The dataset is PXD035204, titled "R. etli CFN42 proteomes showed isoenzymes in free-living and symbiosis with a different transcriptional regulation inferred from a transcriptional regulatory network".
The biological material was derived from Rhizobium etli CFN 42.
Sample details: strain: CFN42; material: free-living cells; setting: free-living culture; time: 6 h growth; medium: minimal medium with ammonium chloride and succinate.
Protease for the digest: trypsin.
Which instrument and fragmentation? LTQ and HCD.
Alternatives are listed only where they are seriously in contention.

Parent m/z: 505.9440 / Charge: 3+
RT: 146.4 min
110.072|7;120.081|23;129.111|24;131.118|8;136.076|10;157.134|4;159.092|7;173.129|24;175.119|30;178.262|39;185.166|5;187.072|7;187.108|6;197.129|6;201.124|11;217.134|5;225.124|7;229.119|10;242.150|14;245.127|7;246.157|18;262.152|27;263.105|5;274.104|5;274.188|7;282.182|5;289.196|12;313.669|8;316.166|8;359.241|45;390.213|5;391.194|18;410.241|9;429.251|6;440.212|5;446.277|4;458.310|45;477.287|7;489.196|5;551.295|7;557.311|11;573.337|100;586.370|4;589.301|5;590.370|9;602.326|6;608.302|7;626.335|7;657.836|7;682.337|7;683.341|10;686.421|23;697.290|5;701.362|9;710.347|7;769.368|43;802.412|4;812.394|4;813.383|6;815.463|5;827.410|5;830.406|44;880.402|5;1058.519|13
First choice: FPALQSGEIDVLAR 0.98
PTMs: none
Chemical formula: C68H110N18O21
Calculated monoisotopic mass: 1514.8093 Da
Bond coverage: 11 of 13
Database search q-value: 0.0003
Source protein: General L-amino acid ABC transporter, substrate-binding protein (aapJ, Q2K902)
Measured neutral mass: 1514.810 Da
Assigned peaks: y1 (175.119), y2 (246.157), y3 (359.241), y4 (458.310), y5 (573.337), y6 (686.421), y7 (815.463), b2 (245.127), b3 (316.166), b4 (429.251), b5 (557.311), b7 (701.362), b8 (830.406), b10 (1058.519), b6-18 (626.335), b8-18 (812.394), b8-17 (813.383), a2 (217.134), a8 (802.412), GE internal (187.072), ID-28 internal (201.124), ID internal (229.119), LQ internal (242.150), SGE internal (274.104), PAL internal (282.182), PALQ internal (410.241), immonium F (120.081)